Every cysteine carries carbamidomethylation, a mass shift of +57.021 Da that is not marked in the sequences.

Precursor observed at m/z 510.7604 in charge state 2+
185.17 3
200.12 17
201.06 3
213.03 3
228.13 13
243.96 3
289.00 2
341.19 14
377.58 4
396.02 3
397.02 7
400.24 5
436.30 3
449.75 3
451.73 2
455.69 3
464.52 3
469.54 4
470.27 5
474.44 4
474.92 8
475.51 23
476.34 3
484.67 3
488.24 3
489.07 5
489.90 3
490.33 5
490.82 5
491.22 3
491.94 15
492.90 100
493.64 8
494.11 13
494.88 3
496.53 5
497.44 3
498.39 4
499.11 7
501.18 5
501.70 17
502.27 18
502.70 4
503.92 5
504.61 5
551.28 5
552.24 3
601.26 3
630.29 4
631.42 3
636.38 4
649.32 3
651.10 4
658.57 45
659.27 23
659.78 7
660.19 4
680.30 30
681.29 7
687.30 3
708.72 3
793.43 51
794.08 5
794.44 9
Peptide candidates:
* NLLEDFNR (almost certain)
Mods: none
Calculated mass: 1019.5036 Da
Share of listed intensity explained: 27%
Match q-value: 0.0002
Observed mass: 1019.506 Da
Peak assignments:
- a2, 200.12
- b2, 228.13
- b3, 341.19
- y3, 436.30
- b4, 470.27
- parent-H2O 2+, 501.70
- y4, 551.28
- y5, 680.30
- y5 iso1, 681.29
- y6, 793.43

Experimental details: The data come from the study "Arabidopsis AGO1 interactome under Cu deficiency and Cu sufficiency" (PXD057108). Source species: Arabidopsis thaliana. Recorded for this sample: strain: Col-0; material: seedlings; time: 12 days growth; extract: Strep-Tactin affinity purification of TST-AGO1 complexes. Protein digestion was performed with trypsin. Fragmentation: CID; instrument: Orbitrap Fusion. Fragment masses are of low resolution, good to about 0.5 m/z.